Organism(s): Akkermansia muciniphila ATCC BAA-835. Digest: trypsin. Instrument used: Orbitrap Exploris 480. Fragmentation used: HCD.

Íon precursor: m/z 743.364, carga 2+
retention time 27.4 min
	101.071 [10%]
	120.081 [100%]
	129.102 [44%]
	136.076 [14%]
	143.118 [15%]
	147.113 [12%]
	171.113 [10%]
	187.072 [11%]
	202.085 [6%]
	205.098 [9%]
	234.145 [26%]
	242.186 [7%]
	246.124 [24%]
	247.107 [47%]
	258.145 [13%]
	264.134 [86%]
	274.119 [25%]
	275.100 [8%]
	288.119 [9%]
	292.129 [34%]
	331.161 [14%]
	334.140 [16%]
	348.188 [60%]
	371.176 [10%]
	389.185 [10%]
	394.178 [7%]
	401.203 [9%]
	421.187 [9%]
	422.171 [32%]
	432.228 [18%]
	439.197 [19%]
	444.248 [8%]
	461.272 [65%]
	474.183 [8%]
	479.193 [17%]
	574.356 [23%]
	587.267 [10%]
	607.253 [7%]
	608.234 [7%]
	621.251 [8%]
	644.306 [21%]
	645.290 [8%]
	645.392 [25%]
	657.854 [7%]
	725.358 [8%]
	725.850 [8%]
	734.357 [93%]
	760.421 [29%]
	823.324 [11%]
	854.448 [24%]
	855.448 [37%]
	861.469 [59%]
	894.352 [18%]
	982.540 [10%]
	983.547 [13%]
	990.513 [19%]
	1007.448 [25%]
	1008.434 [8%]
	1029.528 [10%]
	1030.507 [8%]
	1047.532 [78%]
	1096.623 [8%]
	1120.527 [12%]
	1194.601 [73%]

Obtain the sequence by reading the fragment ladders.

Converting the precursor at m/z 743.364 (2+) to neutral mass gives 1484.713 Da.

y series, reading in from the C-terminus, initial value water plus a proton (19.018):
y1 147.113: +128.095 = K
y2 234.145: +87.032 = S
y3 348.188: +114.043 = N
y4 461.272: +113.084 = L/I
y5 574.356: +113.084 = L/I
y6 645.392: +71.036 = A
y7 760.421: +115.029 = D
y8 861.469: +101.048 = T
y9 990.513: +129.044 = E
y10 1047.532: +57.019 = G
y11 1194.601: +147.069 = F
Delta mass, final y ion to intact peptide (MH+): 291.12 = a gap (could be Q + Y, in either order)

We read the b series from the N-terminus, starting from a proton (1.007):
b2 292.129: +291.122 = a gap (could be Q + Y, in either order)
b3 439.197: +147.068 = F

Together the steps give [291.122 Da]FGETDALLNSK, with each open stretch written as its mass. L is written for L/I.

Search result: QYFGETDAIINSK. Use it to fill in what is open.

QY weighs 291.122, for the gap of 291.122.
The peptide's calculated mass is 1484.715 Da.

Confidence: very high
Peak assignments:
- a1, 101.07
- imm. F, 120.08
- y1-H2O, 129.10
- imm. Y, 136.08
- y1, 147.11
- int(GE), 187.07
- int(FG), 205.10
- y2, 234.15
- a2, 264.13
- b2-H2O, 274.12
- b2-NH3, 275.10
- int(GET), 288.12
- b2, 292.13
- y3-NH3, 331.16
- int(FGE), 334.14
- y3, 348.19
- int(TDAI), 401.20
- b3-H2O, 421.19
- b3-NH3, 422.17
- b3, 439.20
- y4-NH3, 444.25
- y4, 461.27
- b4-NH3, 479.19
- y5, 574.36
- b5-H2O, 607.25
- b5-NH3, 608.23
- y6, 645.39
- p-H2O(2+), 734.36
- y7, 760.42
- b7-H2O, 823.32
- y8, 861.47
- y9, 990.51
- b9-H2O, 1007.45
- b9-NH3, 1008.43
- y10-H2O, 1029.53
- y10-NH3, 1030.51
- y10, 1047.53
- b10-H2O, 1120.53
- y11, 1194.60
Probable second peptide in the scan: GISMLKPIPDGPMK (2+, m/z 742.41): b2 171.11, b3 258.15, b4 389.19, y4 432.23, y6 644.31, y8 854.45, y9 982.54